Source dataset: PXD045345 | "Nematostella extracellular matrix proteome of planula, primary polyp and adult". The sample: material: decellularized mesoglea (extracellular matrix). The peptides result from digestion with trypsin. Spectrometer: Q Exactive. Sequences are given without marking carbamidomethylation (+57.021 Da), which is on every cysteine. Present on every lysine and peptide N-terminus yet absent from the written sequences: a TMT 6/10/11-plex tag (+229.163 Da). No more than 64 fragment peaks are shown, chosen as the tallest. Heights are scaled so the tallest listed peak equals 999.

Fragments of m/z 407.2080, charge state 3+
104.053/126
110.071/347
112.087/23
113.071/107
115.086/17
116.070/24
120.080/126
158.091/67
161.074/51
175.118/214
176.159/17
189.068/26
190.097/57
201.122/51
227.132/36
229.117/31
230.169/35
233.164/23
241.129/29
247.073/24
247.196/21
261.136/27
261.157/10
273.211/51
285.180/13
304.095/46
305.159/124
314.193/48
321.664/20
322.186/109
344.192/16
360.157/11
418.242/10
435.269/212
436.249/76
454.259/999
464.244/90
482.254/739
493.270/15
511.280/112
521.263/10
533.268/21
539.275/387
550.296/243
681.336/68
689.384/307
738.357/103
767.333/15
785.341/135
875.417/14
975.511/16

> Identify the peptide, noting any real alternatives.
DHGMDIFR (99%)

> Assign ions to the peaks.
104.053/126 [M immonium]
110.071/347 [H immonium]
112.087/23 [R-NH3 immonium]
113.071/107 [?]
115.086/17 [?]
116.070/24 [?]
120.080/126 [F immonium]
158.091/67 [y1-NH3]
161.074/51 [internal GM-CO]
175.118/214 [y1]
176.159/17 [?]
189.068/26 [internal GM]
190.097/57 [?]
201.122/51 [internal DI-CO]
227.132/36 [?]
229.117/31 [internal DI]
230.169/35 [cleaved tag]
233.164/23 [internal IF-CO]
241.129/29 [?]
247.073/24 [internal MD]
247.196/21 [?]
261.136/27 [b3-H2O(2+)]
261.157/10 [internal IF]
273.211/51 [?]
285.180/13 [?]
304.095/46 [internal GMD]
305.159/124 [y2-NH3]
314.193/48 [?]
321.664/20 [?]
322.186/109 [y2]
344.192/16 [?]
360.157/11 [internal MDI]
418.242/10 [y3-NH3]
435.269/212 [y3]
436.249/76 [?]
454.259/999 [a2]
464.244/90 [b2-H2O]
482.254/739 [b2]
493.270/15 [?]
511.280/112 [a3]
521.263/10 [b3-H2O]
533.268/21 [y4-NH3]
539.275/387 [b3]
550.296/243 [y4]
681.336/68 [y5]
689.384/307 [?]
738.357/103 [y6]
767.333/15 [b5-H2O]
785.341/135 [b5]
875.417/14 [y7]
975.511/16 [?]

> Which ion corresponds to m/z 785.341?
m/z: 785.341 | Ion: b5 | Description: the first 5 residues (DHGMD), charge 1+